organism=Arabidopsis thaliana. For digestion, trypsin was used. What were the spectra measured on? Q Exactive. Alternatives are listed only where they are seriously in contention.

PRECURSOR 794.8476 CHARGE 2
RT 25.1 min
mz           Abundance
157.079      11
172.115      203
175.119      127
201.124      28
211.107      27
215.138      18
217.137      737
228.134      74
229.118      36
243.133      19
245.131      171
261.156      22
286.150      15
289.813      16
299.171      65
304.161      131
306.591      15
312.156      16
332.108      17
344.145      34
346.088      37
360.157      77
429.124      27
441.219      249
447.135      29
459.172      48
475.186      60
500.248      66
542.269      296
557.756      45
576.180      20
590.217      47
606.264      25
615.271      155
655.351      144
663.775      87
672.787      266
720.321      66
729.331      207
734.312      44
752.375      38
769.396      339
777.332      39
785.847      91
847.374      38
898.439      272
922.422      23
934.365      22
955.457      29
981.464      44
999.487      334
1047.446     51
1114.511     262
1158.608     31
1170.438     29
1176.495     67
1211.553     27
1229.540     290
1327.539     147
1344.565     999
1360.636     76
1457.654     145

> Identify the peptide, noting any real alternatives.
MLDDDTENLTHER
Confidence: firm

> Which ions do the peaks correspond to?
175.119 → y1
304.161 → y2
441.219 → y3
542.269 → y4
655.351 → y5
769.396 → y6
898.439 → y7
999.487 → y8
500.248 → y8++
1114.511 → y9
557.756 → y9++
1229.540 → y10
615.271 → y10++
1344.565 → y11
672.787 → y11++
1457.654 → y12
729.331 → y12++
245.131 → b2
360.157 → b3
475.186 → b4
590.217 → b5
286.150 → y2-H2O
752.375 → y6-NH3
606.264 → y10-H2O++
1327.539 → y11-NH3
663.775 → y11-H2O++
720.321 → y12-H2O++
217.137 → a2
785.847 → prec-H2O++
201.124 → internal-LD-CO
215.138 → internal-LT
228.134 → internal-NL
229.118 → internal-LD
332.108 → internal-DDT
344.145 → internal-LDD
346.088 → internal-DDD
447.135 → internal-DDDT
459.172 → internal-LDDD

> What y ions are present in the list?
y1, y2, y3, y4, y5, y6, y7, y8, y9, y10, y11 and y12.

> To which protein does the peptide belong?
Multiprotein-bridging factor 1a (MBF1A, Q9SJI8), residues 66 to 78.

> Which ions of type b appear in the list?
b2, b3, b4 and b5.